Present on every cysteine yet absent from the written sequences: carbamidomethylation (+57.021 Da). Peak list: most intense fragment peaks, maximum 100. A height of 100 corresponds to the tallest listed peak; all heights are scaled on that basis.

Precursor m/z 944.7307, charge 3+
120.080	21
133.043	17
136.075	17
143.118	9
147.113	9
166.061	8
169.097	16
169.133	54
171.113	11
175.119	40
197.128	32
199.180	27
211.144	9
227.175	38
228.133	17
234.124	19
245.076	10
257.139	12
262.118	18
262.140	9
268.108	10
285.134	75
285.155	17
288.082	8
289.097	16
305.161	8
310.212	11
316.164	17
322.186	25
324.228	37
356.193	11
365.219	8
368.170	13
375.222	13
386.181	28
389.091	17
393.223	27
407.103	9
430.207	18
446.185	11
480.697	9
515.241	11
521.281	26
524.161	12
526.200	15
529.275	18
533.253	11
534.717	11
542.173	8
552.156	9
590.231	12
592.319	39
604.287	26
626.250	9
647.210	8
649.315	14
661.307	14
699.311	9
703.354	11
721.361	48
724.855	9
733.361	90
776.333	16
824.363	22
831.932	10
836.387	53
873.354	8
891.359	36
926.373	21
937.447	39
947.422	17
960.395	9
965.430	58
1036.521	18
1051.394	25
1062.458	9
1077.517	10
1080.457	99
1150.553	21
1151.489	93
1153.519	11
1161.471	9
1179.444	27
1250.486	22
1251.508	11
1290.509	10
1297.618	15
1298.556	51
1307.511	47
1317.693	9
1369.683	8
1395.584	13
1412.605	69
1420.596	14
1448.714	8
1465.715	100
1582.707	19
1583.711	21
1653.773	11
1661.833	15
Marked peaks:
y1 +R	175.119
y2 +F	322.186
y3 +A	393.223
y4 +Q	521.281
y5 +A	592.319
y6 +E	721.361
y7 +D	836.387
y8 +E	965.430
y9 +D	1080.457
y10 +A	1151.489
y11 +F	1298.556
y12 +N	1412.605
y14 +GL	1582.707
b2 +FH	285.134
b3 +T	386.181
b4 +F	533.253
b5 +A	604.287
b6 +G	661.307
b7 +D	776.333
b8 +D	891.359
b8++	446.185
b9 +C	1051.394
b9++	526.200
b10 +Q	1179.444
b10++	590.231
b11 +A	1250.486
b12 +G	1307.511
b13 +L	1420.596
y2-NH3	305.161
y6-H2O	703.354
y8-H2O	947.422
y12-NH3	1395.584
b3-H2O	368.170
b4-H2O	515.241
b8-H2O	873.354
a2	257.139
int(GL-CO)	143.118
int(GL)	171.113
int(LN)	228.133
int(NF-CO)	234.124
int(DE)	245.076
int(NF)	262.118
int(GLN)	285.155
int(GDD)	288.082
int(CQ)	289.097
int(AGLN)	356.193
imm F	120.080
imm C(cam)	133.043
y14 isotope	1583.711
Best candidate: FHTFAGDDCQAGLNFADEDEAQAFR
P(correct): 90%
Formula: C122H170N34O43S
Precursor mass error: -6.3 ppm
Matched intensity: 58%
Bond coverage: 23 of 24
Species: Homo sapiens
Neutral mass: 2831.170 Da
Order not fixed by the main ion series: F1-H2

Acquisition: This sample is of Homo sapiens origin. Experimental condition: clinical group: histologically normal; time: adult; material: monocytes; extract: basic reversed-phase peptide fractionation; method: basic reversed-phase fractionation, LTQ Orbitrap Elite; fraction: 06. Peptide fragmentation: HCD.